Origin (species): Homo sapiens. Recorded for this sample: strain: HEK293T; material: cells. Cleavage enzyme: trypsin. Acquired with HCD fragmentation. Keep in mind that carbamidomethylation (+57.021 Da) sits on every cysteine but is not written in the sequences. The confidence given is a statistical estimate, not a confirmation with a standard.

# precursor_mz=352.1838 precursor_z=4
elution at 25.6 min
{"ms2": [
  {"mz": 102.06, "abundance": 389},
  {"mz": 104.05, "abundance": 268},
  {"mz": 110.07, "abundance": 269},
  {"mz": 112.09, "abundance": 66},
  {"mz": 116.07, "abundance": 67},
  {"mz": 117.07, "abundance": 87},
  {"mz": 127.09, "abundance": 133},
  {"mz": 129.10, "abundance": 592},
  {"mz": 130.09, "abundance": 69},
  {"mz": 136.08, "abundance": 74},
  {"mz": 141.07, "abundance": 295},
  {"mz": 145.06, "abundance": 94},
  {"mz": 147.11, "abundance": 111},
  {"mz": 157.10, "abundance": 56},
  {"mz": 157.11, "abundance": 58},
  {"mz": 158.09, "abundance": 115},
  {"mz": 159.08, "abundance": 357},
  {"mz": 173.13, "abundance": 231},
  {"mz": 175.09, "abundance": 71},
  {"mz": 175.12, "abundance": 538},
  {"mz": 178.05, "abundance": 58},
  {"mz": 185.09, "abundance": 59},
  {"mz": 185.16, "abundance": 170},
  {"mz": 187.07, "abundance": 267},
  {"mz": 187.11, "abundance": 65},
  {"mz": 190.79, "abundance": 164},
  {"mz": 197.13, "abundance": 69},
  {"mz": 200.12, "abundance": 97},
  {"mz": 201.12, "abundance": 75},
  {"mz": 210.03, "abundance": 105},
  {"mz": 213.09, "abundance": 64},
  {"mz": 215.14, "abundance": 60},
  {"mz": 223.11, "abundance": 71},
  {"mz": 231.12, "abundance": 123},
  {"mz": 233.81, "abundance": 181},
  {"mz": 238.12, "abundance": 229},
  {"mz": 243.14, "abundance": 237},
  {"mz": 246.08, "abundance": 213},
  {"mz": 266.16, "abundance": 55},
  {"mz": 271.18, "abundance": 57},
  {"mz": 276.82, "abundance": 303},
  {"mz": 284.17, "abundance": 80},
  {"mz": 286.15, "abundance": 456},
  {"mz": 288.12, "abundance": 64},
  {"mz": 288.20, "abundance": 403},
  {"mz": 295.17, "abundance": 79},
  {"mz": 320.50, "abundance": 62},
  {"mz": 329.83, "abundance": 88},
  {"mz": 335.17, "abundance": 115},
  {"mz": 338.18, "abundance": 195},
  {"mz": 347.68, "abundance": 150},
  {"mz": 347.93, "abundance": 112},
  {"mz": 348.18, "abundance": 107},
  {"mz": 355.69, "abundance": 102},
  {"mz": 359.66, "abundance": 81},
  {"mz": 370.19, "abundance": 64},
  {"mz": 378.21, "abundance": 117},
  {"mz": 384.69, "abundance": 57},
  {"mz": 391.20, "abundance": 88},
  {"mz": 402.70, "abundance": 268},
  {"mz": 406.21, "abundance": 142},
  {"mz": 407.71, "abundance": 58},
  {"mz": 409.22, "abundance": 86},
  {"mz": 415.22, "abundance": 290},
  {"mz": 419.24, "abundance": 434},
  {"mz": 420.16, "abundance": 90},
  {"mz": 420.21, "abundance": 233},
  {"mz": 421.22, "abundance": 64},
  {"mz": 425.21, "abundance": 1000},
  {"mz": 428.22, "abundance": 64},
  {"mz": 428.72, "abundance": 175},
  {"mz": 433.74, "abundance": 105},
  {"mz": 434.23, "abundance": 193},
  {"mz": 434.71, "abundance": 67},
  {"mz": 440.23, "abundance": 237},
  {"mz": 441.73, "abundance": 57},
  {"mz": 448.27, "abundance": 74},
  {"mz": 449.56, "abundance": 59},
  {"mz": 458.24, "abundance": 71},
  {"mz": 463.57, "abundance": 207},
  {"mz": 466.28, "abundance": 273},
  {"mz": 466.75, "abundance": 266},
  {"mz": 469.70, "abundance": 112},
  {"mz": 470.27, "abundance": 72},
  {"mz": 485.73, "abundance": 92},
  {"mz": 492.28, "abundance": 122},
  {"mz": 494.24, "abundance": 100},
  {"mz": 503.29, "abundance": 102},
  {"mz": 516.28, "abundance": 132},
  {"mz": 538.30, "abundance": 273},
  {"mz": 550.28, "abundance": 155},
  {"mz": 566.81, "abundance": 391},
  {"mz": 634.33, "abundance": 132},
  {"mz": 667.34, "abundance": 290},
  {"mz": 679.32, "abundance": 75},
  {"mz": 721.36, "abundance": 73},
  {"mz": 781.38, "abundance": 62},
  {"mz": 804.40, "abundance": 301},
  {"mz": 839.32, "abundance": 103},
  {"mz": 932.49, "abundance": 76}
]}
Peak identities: y(1) (175.12), y(2) (338.18), y(3) (425.21), y(4) (538.30), y(5) (667.34), y(6) (804.40), y(6)++ (402.70), y(7) (932.49), y(7)++ (466.75), y(8)++ (516.28), y(9)++ (566.81), y(9)+++ (378.21), y(10)+++ (421.22), y(11)+++ (440.23), b(2) (145.06), b(7)++ (370.19), b(8)++ (434.71), y(1)-H2O (157.11), y(1)-NH3 (158.09), y(7)-NH3++ (458.24), b(7)-H2O (721.36), a(2) (117.07), prec-H2O++++ (347.68), int GET (288.12), int TVKH (466.28), imm E (102.06), imm H (110.07), imm R-NH3 (112.09), imm Y (136.08), prec-H2O++++ M+1 (347.93)
Best match: SGETVKHEISYR (confidence 99%)
Mods: none; Calculated mass: 1404.6997 Da; Precursor error: +4.5 ppm; Matched intensity: 38%; Bond coverage: 11 of 11; Protein match: Protein CASC3 (CASC3, O15234); Location: 339-350; Protein's organism: Homo sapiens; Measured neutral mass: 1404.706 Da; Residues the ladder does not order: none